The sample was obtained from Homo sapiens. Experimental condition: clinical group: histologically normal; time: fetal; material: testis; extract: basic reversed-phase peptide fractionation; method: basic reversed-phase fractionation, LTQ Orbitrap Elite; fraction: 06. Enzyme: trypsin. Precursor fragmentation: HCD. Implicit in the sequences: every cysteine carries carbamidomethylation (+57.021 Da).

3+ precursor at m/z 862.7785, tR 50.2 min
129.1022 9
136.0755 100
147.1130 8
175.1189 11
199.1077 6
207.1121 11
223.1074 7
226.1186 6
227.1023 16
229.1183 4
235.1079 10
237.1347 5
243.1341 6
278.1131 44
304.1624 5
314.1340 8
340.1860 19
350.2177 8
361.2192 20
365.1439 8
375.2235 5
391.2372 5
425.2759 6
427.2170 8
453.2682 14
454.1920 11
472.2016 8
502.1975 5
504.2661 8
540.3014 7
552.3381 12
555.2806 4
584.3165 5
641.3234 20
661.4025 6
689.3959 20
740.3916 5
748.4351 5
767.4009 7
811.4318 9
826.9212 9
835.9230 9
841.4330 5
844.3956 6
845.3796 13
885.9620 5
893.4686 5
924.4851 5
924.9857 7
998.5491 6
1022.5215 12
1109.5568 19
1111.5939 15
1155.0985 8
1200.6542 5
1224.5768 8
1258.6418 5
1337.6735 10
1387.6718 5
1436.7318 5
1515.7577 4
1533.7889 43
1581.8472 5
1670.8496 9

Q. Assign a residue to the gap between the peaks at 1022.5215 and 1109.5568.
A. Taking the difference yields 87.0353, in agreement with serine (S), residue mass 87.0320.

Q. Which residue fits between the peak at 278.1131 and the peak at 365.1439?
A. Delta = 87.0308; match: serine (S) (residue mass 87.0320).

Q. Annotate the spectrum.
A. {"y(1) +K": 147.11, "y(3) +VE": 375.22, "y(4) +E": 504.27, "y(5) +H": 641.32, "y(6) +V": 740.39, "y(7) +A": 811.43, "y(9) +PN": 1022.52, "y(10) +S": 1109.56, "y(10) 2+": 555.28, "y(11) +D": 1224.58, "y(12) +L": 1337.67, "y(13) +V": 1436.73, "y(14) +P": 1533.79, "y(14) 2+": 767.40, "y(15) +H": 1670.85, "y(15) 2+": 835.92, "y(18) 2+ +LIV": 998.55, "y(20) 2+ +PE": 1111.59, "y(21) 2+ +S": 1155.10, "b(2) +[Carbamyl]-AY": 278.11, "b(3) +S": 365.14, "y(1)-H2O": 129.10, "y(14)-H2O": 1515.76, "y(15)-H2O 2+": 826.92, "int(PE-CO)": 199.11, "int(PE)": 227.10, "int(LD)": 229.12, "int(VH)": 237.13, "int(EL)": 243.13, "int(SPE)": 314.13, "int(PEL)": 340.19, "int(IVH)": 350.22, "int(SPEL)": 427.22, "int(PELI)": 453.27, "int(PELIV)": 552.34, "int(PELIVH)": 689.40, "Imm-Y": 136.08}

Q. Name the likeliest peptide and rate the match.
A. [Carbamyl]-AYSPELIVHPVLDSPNAVHEVEK
Confidence: 0.99

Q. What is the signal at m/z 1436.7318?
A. At m/z 1436.7318 the ion is y(13), which denotes the last 13 residues (VLDSPNAVHEVEK), charge 1+.

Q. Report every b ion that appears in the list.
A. b2 and b3.

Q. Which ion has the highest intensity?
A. The m/z 136.0755 peak is Imm-Y, meaning the immonium ion of tyrosine.

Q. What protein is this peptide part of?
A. ATP-dependent (S)-NAD(P)H-hydrate dehydratase (NAXD, Q8IW45), residues 118 to 140.